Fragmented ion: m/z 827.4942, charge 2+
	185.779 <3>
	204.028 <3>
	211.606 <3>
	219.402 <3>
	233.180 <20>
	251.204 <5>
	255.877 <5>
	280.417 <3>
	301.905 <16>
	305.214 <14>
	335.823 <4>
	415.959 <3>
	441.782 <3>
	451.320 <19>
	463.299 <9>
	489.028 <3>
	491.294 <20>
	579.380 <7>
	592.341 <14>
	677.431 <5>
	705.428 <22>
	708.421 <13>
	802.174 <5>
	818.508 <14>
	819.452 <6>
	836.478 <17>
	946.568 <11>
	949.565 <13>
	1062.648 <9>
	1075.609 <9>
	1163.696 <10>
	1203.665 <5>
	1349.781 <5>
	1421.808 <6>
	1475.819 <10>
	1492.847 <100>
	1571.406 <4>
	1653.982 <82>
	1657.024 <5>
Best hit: (tmtpro)-WTLLQEQK(tmtpro)
Estimated probability: 0.99
Other contenders: -
Modified residues: a TMTpro tag on the N-terminus and a TMTpro tag on K8
Formula: C64[13C]14H126N14[15N]4O20
Precursor mass error: -0.5 ppm
Explained intensity: 59%
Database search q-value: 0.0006
Neutral mass: 1652.974 Da
Fragment matches: 451.320 y1, 579.380 y2, 708.421 y3, 836.478 y4, 949.565 y5, 1062.648 y6, 1163.696 y7, 491.294 b1, 592.341 b2, 705.428 b3, 818.508 b4, 946.568 b5, 1075.609 b6, 1203.665 b7, 819.452 y4-NH3, 463.299 a1, 677.431 a3, 1653.982 prec, 305.214 tag ion

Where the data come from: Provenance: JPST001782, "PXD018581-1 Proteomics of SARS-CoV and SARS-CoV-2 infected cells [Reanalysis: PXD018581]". Recorded for this sample: organism: Homo sapiens; strain: H1299; material: cells. Digested with trypsin. The peptides were measured on Q Exactive HF-X.